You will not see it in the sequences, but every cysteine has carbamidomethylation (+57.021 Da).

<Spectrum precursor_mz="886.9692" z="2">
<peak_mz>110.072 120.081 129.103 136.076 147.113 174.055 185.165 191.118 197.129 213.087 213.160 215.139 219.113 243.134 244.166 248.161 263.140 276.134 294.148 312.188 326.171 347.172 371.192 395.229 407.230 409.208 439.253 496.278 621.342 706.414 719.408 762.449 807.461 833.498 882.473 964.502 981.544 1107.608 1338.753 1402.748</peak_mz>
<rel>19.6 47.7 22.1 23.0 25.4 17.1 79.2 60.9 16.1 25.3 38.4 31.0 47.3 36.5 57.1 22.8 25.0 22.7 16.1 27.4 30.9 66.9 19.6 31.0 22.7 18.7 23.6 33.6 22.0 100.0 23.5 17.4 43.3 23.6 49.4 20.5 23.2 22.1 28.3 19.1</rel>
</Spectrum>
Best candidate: IEQPDIILVESLEM[Oxidation]K [90%]
Formula: C78H133N17O27S
Theoretical neutral mass: 1771.9278 Da
Precursor error: -2.2 ppm
Intensity explained: 17%
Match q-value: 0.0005
Explained peaks: 147.11 y1, 294.15 y2, 964.50 y8, 1402.75 y12, 243.13 b2, 371.19 b3, 129.10 y1-H2O, 1338.75 y12-CH4SO, 215.14 a2

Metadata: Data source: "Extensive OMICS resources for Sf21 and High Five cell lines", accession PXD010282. The study's record names Spodoptera frugiperda and Trichoplusia ni. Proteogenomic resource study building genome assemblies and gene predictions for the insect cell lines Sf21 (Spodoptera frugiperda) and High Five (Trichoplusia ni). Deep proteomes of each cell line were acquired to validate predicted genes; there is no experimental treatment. The sample: strain: Sf21; material: cells; extract: tryptic peptides, high pH reversed-phase prefractionated; method: MaxQuant Andromeda peak list, HCD FTMS. Cleaved with trypsin. Fragments with a clear isotope pattern were recalculated as singly charged ions.